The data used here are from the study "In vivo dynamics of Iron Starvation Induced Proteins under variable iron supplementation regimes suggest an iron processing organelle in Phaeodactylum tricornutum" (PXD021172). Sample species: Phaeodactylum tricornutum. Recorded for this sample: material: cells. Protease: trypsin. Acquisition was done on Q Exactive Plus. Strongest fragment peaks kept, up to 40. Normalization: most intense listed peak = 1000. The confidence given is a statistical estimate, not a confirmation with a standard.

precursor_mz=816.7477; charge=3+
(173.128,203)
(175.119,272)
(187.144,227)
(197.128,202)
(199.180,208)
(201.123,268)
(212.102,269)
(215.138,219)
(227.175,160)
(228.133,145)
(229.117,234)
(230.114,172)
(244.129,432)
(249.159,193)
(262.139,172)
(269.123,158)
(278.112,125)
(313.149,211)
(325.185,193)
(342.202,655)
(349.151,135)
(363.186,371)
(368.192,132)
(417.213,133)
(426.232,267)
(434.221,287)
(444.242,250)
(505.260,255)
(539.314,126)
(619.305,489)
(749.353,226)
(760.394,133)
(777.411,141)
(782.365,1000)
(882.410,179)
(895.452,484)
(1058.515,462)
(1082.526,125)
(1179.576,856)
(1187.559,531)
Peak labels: 262.139 y2 +DK | 363.186 y3 +T | 434.221 y4 +A | 505.260 y5 +A | 619.305 y6 +N | 782.365 y7 +Y | 895.452 y8 +L | 1058.515 y9 +Y | 1187.559 y10 +E | 215.138 b2 +LT | 444.242 b4 +QT | 777.411 b7 +IGY | 244.129 y2-H2O | 197.128 b2-H2O | 325.185 b3-H2O | 426.232 b4-H2O | 539.314 b5-H2O | 760.394 b7-NH3 | 187.144 a2 | 173.128 internal TV-CO | 201.123 internal TV | 212.102 internal TQ-H2O | 228.133 internal VGA | 229.117 internal VE | 230.114 internal TQ | 278.112 internal YN | 349.151 internal YNA
Potential peptides:
1. LTQTIGYVGAGTVEYLYNAATDK	confident, 99%
Mods: none; Formula: C110H170N26O37; Calculated monoisotopic mass: 2447.2220 Da; Mass error: -0.3 ppm; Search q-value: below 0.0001; Protein: Acetyl-coa carboxylase (ACC1, B7G7S4); Position in protein: 386-408; Species: Phaeodactylum tricornutum; Precursor neutral mass: 2447.221 Da; Order taken from the database: L1-T2, Q3-T4, I5-Y7, V8-V13, D22-K23